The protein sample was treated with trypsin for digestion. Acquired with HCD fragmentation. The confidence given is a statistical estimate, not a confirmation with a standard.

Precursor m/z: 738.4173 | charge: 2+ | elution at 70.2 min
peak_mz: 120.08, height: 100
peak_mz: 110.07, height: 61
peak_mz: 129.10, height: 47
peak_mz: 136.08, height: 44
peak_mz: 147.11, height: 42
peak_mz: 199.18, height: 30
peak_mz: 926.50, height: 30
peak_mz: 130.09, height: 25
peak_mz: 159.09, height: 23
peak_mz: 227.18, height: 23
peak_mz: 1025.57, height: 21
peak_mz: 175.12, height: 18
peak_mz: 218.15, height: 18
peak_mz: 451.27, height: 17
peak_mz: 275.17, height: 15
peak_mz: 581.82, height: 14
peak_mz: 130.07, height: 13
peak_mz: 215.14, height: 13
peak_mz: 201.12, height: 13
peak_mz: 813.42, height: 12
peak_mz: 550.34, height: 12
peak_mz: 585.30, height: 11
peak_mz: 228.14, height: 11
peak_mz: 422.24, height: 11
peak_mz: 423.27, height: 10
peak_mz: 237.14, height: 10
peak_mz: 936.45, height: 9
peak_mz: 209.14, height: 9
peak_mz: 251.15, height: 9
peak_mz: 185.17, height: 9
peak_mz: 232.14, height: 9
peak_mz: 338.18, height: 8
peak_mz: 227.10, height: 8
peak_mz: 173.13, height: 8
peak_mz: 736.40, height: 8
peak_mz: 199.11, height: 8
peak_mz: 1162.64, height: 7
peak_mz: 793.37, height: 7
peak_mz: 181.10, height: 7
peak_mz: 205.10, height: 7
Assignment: ISLHVLLDYFGAK
How sure: 0.99
Modified residues: none | Chemical formula: C71H110N16O18 | Error: +1.1 ppm | Share of listed intensity explained: 81% | Bond coverage: 10 of 12 | Neutral mass: 1474.820 Da | Order not shown by the fragments: I1-S2, L7-D8
Marked peaks:
peak_mz: 120.08, height: 100, label: F immonium
peak_mz: 110.07, height: 61, label: H immonium
peak_mz: 129.10, height: 47, label: y1-H2O
peak_mz: 136.08, height: 44, label: Y immonium
peak_mz: 147.11, height: 42, label: y1
peak_mz: 199.18, height: 30, label: LL-CO internal
peak_mz: 926.50, height: 30, label: y8
peak_mz: 130.09, height: 25, label: y1-NH3
peak_mz: 159.09, height: 23, label: ?
peak_mz: 227.18, height: 23, label: LL internal
peak_mz: 1025.57, height: 21, label: y9
peak_mz: 175.12, height: 18, label: ?
peak_mz: 218.15, height: 18, label: y2
peak_mz: 451.27, height: 17, label: b4
peak_mz: 275.17, height: 15, label: y3
peak_mz: 581.82, height: 14, label: y10++
peak_mz: 130.07, height: 13, label: ?
peak_mz: 215.14, height: 13, label: ?
peak_mz: 201.12, height: 13, label: b2
peak_mz: 813.42, height: 12, label: y7
peak_mz: 550.34, height: 12, label: b5
peak_mz: 585.30, height: 11, label: y5
peak_mz: 228.14, height: 11, label: ?
peak_mz: 422.24, height: 11, label: y4
peak_mz: 423.27, height: 10, label: a4
peak_mz: 237.14, height: 10, label: HV internal
peak_mz: 936.45, height: 9, label: ?
peak_mz: 209.14, height: 9, label: HV-CO internal
peak_mz: 251.15, height: 9, label: LH internal
peak_mz: 185.17, height: 9, label: ?
peak_mz: 232.14, height: 9, label: ?
peak_mz: 338.18, height: 8, label: SLH internal
peak_mz: 227.10, height: 8, label: ?
peak_mz: 173.13, height: 8, label: a2
peak_mz: 736.40, height: 8, label: ?
peak_mz: 199.11, height: 8, label: ?
peak_mz: 1162.64, height: 7, label: y10
peak_mz: 793.37, height: 7, label: ?
peak_mz: 181.10, height: 7, label: ?
peak_mz: 205.10, height: 7, label: FG internal